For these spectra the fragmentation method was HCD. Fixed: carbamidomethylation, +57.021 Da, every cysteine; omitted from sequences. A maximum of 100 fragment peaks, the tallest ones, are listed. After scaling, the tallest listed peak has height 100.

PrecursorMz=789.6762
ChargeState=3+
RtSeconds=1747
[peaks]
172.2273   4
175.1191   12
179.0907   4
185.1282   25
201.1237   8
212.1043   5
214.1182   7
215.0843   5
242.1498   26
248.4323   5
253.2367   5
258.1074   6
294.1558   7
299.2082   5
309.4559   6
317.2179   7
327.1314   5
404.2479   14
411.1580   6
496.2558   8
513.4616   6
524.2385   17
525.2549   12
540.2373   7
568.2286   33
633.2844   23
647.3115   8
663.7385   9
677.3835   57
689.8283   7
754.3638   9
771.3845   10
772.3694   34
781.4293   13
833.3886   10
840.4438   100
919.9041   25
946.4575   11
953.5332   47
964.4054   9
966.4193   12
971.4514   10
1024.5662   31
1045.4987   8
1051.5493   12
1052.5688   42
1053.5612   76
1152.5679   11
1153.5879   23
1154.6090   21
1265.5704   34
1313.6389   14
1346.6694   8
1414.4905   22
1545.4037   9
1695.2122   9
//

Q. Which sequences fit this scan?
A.
#1 GHVNCPNDCCEAIYSSVSGLK (almost certain)

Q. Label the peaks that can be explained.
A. 294.16 b3+ | 299.21 y3-H2O+ | 317.22 y3+ | 327.13 int(PND) | 404.25 y4+ | 540.24 a5+ | 568.23 b5+ | 677.38 y7+ | 840.44 y8+ | 953.53 y9+ | 1024.57 y10+ | 1313.64 y12+ | 1414.49 b12+

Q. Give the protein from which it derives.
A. Zinc finger protein 512B (ZNF512B, Q96KM6), residues 748 to 768.

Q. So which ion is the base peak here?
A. m/z 840.4438 is assigned as y8+, that is, the last 8 residues (YSSVSGLK), charge 1+.

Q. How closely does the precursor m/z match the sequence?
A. Error in ppm: -0.9 (calculated m/z 789.6769).

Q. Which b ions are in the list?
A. b3, b5 and b12.